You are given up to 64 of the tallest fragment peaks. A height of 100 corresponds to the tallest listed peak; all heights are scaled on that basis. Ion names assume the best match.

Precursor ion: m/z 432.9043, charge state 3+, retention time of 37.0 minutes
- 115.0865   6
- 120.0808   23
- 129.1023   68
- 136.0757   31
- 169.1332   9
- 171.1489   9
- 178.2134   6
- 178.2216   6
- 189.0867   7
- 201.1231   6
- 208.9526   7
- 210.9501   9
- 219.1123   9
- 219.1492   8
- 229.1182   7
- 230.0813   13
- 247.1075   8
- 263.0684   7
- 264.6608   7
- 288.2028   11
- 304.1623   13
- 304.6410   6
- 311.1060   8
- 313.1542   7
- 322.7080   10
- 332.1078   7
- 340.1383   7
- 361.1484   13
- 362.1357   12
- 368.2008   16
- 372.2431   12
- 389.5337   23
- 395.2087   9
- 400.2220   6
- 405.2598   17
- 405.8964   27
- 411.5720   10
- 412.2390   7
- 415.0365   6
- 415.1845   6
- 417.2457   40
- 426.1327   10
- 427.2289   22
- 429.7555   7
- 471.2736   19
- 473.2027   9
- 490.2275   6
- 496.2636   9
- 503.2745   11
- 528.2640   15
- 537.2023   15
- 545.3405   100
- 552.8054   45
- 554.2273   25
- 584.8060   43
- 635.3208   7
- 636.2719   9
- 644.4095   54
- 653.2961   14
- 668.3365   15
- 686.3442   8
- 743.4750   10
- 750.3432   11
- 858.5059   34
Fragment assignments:
mz,ion
288.20,y2 +RI
417.25,y3 +E
545.34,y4 +K
644.41,y5 +V
322.71,y5 2+
743.48,y6 +V
372.24,y6 2+
858.51,y7 +D
429.76,y7 2+
503.27,y8 2+ +M(ox)
584.81,y9 2+ +Y
554.23,b4
653.30,b5 +V
400.22,y3-NH3
264.66,y4-NH3 2+
471.27,y8-CH4SO 2+
552.81,y9-CH4SO 2+
490.23,b4-CH4SO
537.20,b4-NH3
636.27,b5-NH3
411.57,precursor-CH4SO 3+
427.23,precursor-NH3 3+
263.07,int M(ox)D
311.11,int YM(ox)
362.14,int M(ox)DV
426.13,int YM(ox)D
136.08,immonium Y
ID: KYM(ox)DVVKERI - firm
Chemical formula: C57H97N15O17S | Precursor error: +0.2 ppm | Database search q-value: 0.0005 | Precursor neutral mass: 1295.691 Da

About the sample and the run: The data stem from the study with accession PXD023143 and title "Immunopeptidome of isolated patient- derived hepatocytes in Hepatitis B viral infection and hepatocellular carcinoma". The sample under study is from Homo sapiens. Sample details: extract: HLA-I bound peptides (immunoprecipitation). Protease treatment was omitted before the peptides were measured. The measurements used Orbitrap Fusion Lumos as the mass spectrometer and HCD for fragmentation.